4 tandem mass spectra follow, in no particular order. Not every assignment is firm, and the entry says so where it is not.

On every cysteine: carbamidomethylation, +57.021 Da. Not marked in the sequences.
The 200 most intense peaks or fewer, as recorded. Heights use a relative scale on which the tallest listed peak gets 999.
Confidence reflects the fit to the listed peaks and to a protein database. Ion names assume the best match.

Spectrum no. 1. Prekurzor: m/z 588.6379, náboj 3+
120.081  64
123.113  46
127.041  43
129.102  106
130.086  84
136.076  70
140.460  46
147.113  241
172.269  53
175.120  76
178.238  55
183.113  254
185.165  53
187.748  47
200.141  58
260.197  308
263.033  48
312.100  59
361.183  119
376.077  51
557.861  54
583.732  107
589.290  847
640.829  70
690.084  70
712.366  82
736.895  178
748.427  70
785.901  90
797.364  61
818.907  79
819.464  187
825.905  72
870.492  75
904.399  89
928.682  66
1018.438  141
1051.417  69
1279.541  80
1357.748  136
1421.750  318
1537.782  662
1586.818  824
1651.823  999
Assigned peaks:
- y(1), 147.113
- y(2), 260.197
- y(6), 748.427
- y(7), 819.464
- y(12), 1421.750
- y(14)(2+), 825.905
- y(1)-H2O, 129.102
- y(1)-NH3, 130.086
- y(12)-CH4SO, 1357.748
- y(14)-CH4SO, 1586.818
- a(2), 200.141
- Y immonium, 136.076
Interpretation: LNDDRPYAADM(ox)LILK [good]
Elemental formula: C77H126N20O25S; Intensity explained: 34%

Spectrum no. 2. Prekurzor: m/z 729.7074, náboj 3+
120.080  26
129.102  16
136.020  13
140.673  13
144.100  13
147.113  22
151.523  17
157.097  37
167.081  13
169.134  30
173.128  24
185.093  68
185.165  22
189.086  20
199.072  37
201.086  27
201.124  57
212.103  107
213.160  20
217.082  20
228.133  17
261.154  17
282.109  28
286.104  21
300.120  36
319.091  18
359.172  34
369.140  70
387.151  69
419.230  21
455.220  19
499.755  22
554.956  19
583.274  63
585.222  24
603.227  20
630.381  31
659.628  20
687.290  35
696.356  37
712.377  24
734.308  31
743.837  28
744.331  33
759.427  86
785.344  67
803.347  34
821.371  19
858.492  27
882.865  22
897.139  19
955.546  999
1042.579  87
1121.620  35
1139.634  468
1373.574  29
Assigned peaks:
- y(1), 147.113
- y(5), 630.381
- y(6), 759.427
- y(7), 858.492
- y(8), 955.546
- y(9), 1042.579
- y(10), 1139.634
- b(2), 217.082
- y(1)-H2O, 129.102
- y(10)-H2O, 1121.620
- b(2)-H2O, 199.072
- b(3)-H2O, 300.120
- b(4)-H2O, 387.151
- b(6)-H2O, 603.227
- b(8)-H2O, 803.347
- a(2), 189.086
- int. PS-CO, 157.097
- int. PS-H2O, 167.081
- int. IS-CO, 173.128
- int. PS, 185.093
- int. IS, 201.124
- int. NP, 212.103
- int. LN, 228.133
- int. PVEEQ, 583.274
- int. PVEEQL, 696.356
Interpretation: ESTSSEISLNPSPVEEQLLK [good]
Elemental formula: C93H155N23O37; Intensity explained: 75%; Protein: Gamma-taxilin (LOC113499300, A0A7E5W4D6); Taxon: Trichoplusia ni

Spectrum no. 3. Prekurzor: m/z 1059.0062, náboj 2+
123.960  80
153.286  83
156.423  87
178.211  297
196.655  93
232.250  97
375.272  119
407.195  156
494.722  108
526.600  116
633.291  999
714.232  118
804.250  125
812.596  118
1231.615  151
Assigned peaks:
- y(3), 407.195
- y(5), 633.291
- y(11), 1231.615
Interpretation: AENSNGEALIEGSVIPEMEK [tentative]

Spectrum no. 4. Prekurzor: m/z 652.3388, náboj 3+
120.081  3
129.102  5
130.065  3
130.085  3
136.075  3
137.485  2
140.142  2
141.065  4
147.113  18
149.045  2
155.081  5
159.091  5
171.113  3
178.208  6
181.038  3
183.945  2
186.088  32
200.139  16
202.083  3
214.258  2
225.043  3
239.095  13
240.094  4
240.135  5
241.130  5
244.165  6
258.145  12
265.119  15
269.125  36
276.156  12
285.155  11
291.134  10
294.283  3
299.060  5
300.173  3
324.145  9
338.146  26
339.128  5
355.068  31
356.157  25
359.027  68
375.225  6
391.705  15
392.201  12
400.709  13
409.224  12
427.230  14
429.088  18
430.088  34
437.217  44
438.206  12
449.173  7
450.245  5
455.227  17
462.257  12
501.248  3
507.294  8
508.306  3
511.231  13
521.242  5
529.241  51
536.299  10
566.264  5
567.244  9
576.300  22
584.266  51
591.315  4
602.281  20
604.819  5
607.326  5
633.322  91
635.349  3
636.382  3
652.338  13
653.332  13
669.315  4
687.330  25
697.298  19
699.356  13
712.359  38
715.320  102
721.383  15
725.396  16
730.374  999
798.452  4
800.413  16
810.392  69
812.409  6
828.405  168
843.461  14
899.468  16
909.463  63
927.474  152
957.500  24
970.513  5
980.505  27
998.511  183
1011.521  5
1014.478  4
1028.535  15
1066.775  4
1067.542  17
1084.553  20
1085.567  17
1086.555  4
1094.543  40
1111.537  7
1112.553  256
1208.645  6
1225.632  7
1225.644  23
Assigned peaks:
- y(1), 147.113
- y(2), 276.156
- y(3), 375.225
- y(4), 462.257
- y(5), 576.300
- y(6), 633.322
- y(7), 730.374
- y(8), 843.461
- y(9), 957.500
- y(10), 1028.535
- b(4), 529.241
- b(5), 715.320
- b(6), 828.405
- b(7), 927.474
- b(8), 998.511
- b(9), 1112.553
- b(10), 1225.644
- y(1)-H2O, 129.102
- y(1)-NH3, 130.085
- y(2)-H2O, 258.145
- y(7)-H2O, 712.359
- y(10)-NH3, 1011.521
- b(4)-H2O, 511.231
- b(6)-H2O, 810.392
- b(7)-H2O, 909.463
- b(8)-H2O, 980.505
- b(9)-H2O, 1094.543
- a(4), 501.248
- a(5), 687.330
- a(6), 800.413
- a(8), 970.513
- a(9), 1084.553
- p(3+), 652.338
- int. PG, 155.081
- int. VA, 171.113
- int. AN, 186.088
- int. NS, 202.083
- int. PGN, 269.125
- int. VAN, 285.155
- int. WL, 300.173
- int. HW, 324.145
- int. PGNS, 356.157
- int. PGNSV, 455.227
- int. VHWL, 536.299
- int. PGNSVE, 584.266
- Y immonium, 136.075
- W immonium, 159.091
Interpretation: EYVHWLVANIPGNSVEK [firm]
Elemental formula: C90H135N23O26; Intensity explained: 80%; Protein: Large ribosomal subunit protein mL38 (LOC113497271, A0A7E5VW88); Taxon: Trichoplusia ni

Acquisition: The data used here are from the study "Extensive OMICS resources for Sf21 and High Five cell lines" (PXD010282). Organisms in this study: Spodoptera frugiperda and Trichoplusia ni. Protease used: trypsin. Fragment peaks have been charge-reduced to 1+ wherever their charge could be determined.